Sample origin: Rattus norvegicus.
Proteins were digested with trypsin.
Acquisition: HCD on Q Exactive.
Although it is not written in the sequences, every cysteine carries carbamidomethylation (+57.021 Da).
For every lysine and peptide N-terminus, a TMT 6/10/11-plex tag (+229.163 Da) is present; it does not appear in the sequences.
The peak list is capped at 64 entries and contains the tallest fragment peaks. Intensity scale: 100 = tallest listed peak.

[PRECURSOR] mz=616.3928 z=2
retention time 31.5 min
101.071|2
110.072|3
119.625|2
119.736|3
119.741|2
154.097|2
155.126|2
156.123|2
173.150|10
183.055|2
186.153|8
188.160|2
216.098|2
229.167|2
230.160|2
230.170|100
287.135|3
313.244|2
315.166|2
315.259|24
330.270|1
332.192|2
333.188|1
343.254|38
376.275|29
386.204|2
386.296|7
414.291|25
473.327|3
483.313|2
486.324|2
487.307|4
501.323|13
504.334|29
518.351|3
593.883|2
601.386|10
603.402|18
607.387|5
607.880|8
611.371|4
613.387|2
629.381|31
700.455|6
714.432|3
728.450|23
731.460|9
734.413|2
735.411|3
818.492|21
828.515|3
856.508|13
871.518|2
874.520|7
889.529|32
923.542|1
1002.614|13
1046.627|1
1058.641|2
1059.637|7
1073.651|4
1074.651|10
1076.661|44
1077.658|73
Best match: LASQVQK - 99%
Modifications: only the fixed ones; Molecular formula: C49[13C]8H100N12[15N]2O15; Share of listed intensity explained: 68%; From protein: Exosome complex component 10 (Exosc10, D4A1X2); Measured neutral mass: 1230.771 Da; Residues the ladder does not order: none
Fragment assignments:
376.275 → y1
504.334 → y2
603.402 → y3
731.460 → y4
818.492 → y5
889.529 → y6
343.254 → b1
414.291 → b2
501.323 → b3
629.381 → b4
728.450 → b5
856.508 → b6
486.324 → y2-H2O
487.307 → y2-NH3
714.432 → y4-NH3
871.518 → y6-H2O
483.313 → b3-H2O
611.371 → b4-H2O
315.259 → a1
386.296 → a2
473.327 → a3
601.386 → a4
700.455 → a5
828.515 → a6
607.387 → precursor-H2O++
607.880 → precursor-NH3++
216.098 → internal-SQ
287.135 → internal-ASQ
315.166 → internal-SQV
386.204 → internal-ASQV
101.071 → imm Q
230.170 → intact tag